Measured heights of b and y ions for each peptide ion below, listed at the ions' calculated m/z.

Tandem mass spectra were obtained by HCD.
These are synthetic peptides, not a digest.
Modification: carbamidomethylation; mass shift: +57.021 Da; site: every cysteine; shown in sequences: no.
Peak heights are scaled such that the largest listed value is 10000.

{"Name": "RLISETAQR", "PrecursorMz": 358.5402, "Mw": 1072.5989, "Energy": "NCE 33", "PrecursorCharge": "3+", "data": [[175.119, 10000, "y1"], [270.192, 5298, "b2"], [303.178, 3684, "y2"], [374.215, 5479, "y3"], [383.277, 4216, "b3"], [470.309, 2834, "b4"], [475.262, 5312, "y4"], [599.351, 2585, "b5"], [604.305, 518, "y5"], [691.337, 627, "y6"]]}

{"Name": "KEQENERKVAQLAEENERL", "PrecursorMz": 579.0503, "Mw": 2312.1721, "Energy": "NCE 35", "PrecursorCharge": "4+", "data": [[132.102, 3285, "y1"], [258.145, 622, "b2"], [288.203, 1395, "y2"], [404.883, 538, "b10+++"], [417.246, 902, "y3"], [447.569, 319, "b11+++"], [457.720, 1144, "b7++"], [485.263, 526, "b12+++"], [515.246, 410, "b4"], [521.767, 1010, "b8++"], [531.289, 4625, "y4"], [562.304, 614, "y14+++"], [571.302, 882, "b9++"], [606.820, 1665, "b10++"], [660.331, 5973, "y5"], [670.849, 2984, "b11++"], [727.392, 1593, "b12++"], [762.910, 998, "b13++"], [789.374, 10000, "y6"], [827.431, 724, "b14++"], [860.411, 5944, "y7"], [973.495, 947, "y8"], [1028.525, 378, "y17++"]]}

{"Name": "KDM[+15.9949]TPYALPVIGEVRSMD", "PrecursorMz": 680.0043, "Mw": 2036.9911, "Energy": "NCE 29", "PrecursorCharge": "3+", "data": [[134.045, 1155, "y1"], [376.668, 313, "b6++"], [412.186, 899, "b7++"], [453.721, 668, "y8++"], [468.728, 1631, "b8++"], [517.255, 1959, "b9++"], [551.782, 5864, "y10++"], [566.789, 415, "b10++"], [607.287, 1843, "y5"], [608.324, 654, "y11++"], [736.329, 1643, "y6"], [752.328, 1191, "b6"], [793.351, 10000, "y7"], [823.365, 5127, "b7"], [887.464, 459, "b16++"], [906.435, 6880, "y8"], [936.450, 7827, "b8"], [1005.503, 1742, "y9"], [1102.556, 4170, "y10"], [1132.571, 1853, "b10"]]}